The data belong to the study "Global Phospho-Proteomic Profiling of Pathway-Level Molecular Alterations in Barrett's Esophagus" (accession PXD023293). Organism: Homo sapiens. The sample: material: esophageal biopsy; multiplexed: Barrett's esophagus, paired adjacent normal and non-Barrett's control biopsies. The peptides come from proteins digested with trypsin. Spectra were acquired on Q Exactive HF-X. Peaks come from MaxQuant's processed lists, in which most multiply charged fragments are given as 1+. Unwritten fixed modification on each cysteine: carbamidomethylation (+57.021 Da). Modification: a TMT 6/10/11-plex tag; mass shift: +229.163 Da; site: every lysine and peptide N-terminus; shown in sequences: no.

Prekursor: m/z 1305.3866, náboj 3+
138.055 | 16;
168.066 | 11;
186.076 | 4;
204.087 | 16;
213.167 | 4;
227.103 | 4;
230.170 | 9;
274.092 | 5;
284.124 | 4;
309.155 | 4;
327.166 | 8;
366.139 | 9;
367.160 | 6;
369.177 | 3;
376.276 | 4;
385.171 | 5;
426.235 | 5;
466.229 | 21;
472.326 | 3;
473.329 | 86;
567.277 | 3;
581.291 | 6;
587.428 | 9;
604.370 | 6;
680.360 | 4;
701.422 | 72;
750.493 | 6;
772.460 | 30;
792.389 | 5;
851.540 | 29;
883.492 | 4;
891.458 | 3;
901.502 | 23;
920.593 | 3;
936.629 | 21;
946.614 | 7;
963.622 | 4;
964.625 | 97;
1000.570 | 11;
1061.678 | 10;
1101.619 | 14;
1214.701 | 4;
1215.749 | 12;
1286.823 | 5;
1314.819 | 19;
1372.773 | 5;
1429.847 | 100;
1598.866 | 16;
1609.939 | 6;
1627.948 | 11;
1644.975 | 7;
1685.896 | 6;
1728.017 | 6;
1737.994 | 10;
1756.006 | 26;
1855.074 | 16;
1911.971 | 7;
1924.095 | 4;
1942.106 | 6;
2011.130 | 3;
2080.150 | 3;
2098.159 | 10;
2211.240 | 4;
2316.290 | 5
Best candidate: KYTLPPGVDPTQVSSSLSPEGTLTVEAPMPK
Posterior probability: 99%
Modifications: only the fixed ones
Chemical formula: C167[13C]12H292N37[15N]3O54S
Calculated monoisotopic mass: 3913.1367 Da
Matched intensity: 87%
Backbone bonds with an ion: 24 of 30
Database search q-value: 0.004
Precursor neutral mass: 3913.138 Da
Labelled peaks:
227.103 → int(PE)
230.170 → whole tag
284.124 → int(PEG)
309.155 → int(PTQ-18)
327.166 → int(PTQ)
369.177 → int(PGVD)
376.276 → y1
385.171 → int(PEGT)
426.235 → int(PTQV)
466.229 → int(PPGVD)
473.329 → y2
567.277 → int(PGVDPT)
587.428 → b1
604.370 → y3
701.422 → y4
750.493 → b2
772.460 → y5
851.540 → b3
883.492 → y6-18
901.502 → y6
936.629 → a4
946.614 → b4-18
964.625 → b4
1000.570 → y7
1061.678 → b5
1101.619 → y8
1214.701 → y9
1215.749 → b7
1286.823 → a8
1314.819 → b8
1372.773 → y11
1429.847 → b9
1598.866 → y13
1609.939 → b11-18
1627.948 → b11
1685.896 → y14
1728.017 → a12
1737.994 → b12-18
1756.006 → b12
1855.074 → b13
1924.095 → b14-18
1942.106 → b14
2011.130 → b15-18
2098.159 → b16-18
2211.240 → b17-18
2316.290 → b18